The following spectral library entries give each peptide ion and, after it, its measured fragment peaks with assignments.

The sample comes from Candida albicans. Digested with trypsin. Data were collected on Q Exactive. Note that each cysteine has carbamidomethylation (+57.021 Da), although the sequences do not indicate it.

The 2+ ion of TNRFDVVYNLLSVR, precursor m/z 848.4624
  129.102; 2
  175.119; 2 (y1)
  372.199; 1 (b3)
  634.295; 4 (b5)
  832.429; 2 (b7)
  853.480; 1
  864.499; 2 (y7)
  963.567; 2 (y8)
  1062.635; 5 (y9)
  1110.543; 1
  1177.656; 1 (y10)
  1223.620; 1
  1324.731; 3 (y11)
  1422.743; 1 (b12)
  1651.890; 10
  1677.895; 4
  1695.918; 100 (precursor)
Probability correct: 99%

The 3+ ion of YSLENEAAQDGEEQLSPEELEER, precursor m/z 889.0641
  243.134; 3 (internal LE)
  244.093; 4 (internal EN)
  244.165; 8
  258.109; 3 (internal EQ)
  259.092; 3 (internal EE)
  304.162; 8 (y2)
  346.178; 4 (b3-H2O)
  359.030; 4
  372.175; 4 (internal EEL)
  433.204; 4 (y3)
  527.174; 12
  546.291; 5 (y4)
  559.200; 4
  675.339; 11 (y5)
  716.880; 3
  736.316; 4 (b6)
  804.381; 5 (y6)
  807.361; 5 (b7)
  861.370; 3 (b8-NH3)
  901.425; 100 (y7)
  970.448; 3 (y8-H2O)
  988.455; 87 (y8)
  1101.542; 34 (y9)
  1103.520; 3
  1104.537; 4
  1118.576; 8
  1121.468; 4 (b10)
  1137.626; 5
  1211.560; 3
  1213.582; 4
  1229.596; 7 (y10)
  1359.669; 3
  1360.651; 4
  1432.761; 5
  1433.745; 38
  1436.602; 4 (b13)
  1491.618; 4
  1535.656; 4
  1595.274; 4
  1780.006; 14
Probability correct: 99%

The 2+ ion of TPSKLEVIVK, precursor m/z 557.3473
  84.045; 8 (Imm-E-H2O)
  84.082; 38 (Imm-K-NH3)
  86.097; 64 (Imm-L/I)
  110.072; 12
  120.081; 18
  129.103; 79 (y1-H2O)
  130.087; 28 (y1-NH3)
  145.097; 15
  147.113; 50 (y1)
  155.081; 10
  171.113; 38 (a2)
  199.108; 22 (b2)
  199.145; 11
  216.098; 9
  216.134; 10 (internal SK)
  244.165; 18
  246.182; 37 (y2)
  289.162; 12
  301.188; 12
  313.187; 10 (internal PSK)
  342.205; 10 (internal LEV)
  458.337; 8 (y4)
  458.799; 8
  587.374; 16 (y5)
  656.358; 11 (b6)
  658.422; 11
  700.462; 46 (y6)
  755.431; 39 (b7)
  765.372; 11
  817.419; 8
  828.550; 19 (y7)
  868.526; 17 (b8)
  869.503; 9
  909.363; 20
  915.583; 27 (y8)
  1012.643; 99 (y9)
  1022.444; 9
  1069.662; 32
  1095.677; 30
  1113.686; 100 (precursor)
Probability correct: 99%